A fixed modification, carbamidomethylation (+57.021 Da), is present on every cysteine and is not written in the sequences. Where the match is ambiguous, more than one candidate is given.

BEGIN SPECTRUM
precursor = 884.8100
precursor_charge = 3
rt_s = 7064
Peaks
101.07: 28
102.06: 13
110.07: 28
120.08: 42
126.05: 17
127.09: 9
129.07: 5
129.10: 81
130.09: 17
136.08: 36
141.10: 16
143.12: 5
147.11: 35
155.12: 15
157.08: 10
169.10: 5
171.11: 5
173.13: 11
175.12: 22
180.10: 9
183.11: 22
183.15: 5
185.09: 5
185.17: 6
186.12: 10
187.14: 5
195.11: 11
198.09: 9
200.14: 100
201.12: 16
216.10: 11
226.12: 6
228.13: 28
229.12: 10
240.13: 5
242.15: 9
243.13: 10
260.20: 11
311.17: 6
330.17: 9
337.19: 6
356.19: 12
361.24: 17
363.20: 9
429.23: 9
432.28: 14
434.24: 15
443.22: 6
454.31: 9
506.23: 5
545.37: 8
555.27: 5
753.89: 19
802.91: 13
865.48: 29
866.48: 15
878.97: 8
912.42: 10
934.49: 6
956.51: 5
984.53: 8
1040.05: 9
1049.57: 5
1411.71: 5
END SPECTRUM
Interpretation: NIQSLEVIGKGTHCNQVEVIATLK picked at isotope +1, speculative; alternatively NIQSLEVIGKGTHCN[Deamidated]QVEVIATLK, speculative; alternatively NIQSLEVIGKGTHCNQ[Deamidated]VEVIATLK, speculative
Protein match: Platelet basic protein (PPBP, P02775) | Organism: Homo sapiens | Observed mass: 2651.408 Da (M+1 peak)
Labelled peaks (first sequence): 200.14 (a(2)), 129.10 (y(1)-H2O), 147.11 (y(1)), 101.07 (imm. Q), 110.07 (imm. H), 228.13 (b(2)), 130.09 (y(1)-NH3), 361.24 (y(3)), 432.28 (y(4)), 102.06 (imm. E), 356.19 (b(3)), 260.20 (y(2)), 330.17 (SLE internal), 1040.05 (y(19)-NH3²⁺), 429.23 (SLEV internal), 545.37 (y(5)), 443.22 (b(4))

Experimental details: The sample analysed here came from Homo sapiens. The sample: material: peripheral blood mononuclear cells; treatment: inflammatory stimulation; extract: nuclear proteins; method: Q Exactive LC-MS/MS. The sample was digested using trypsin. Fragment ions were generated by HCD.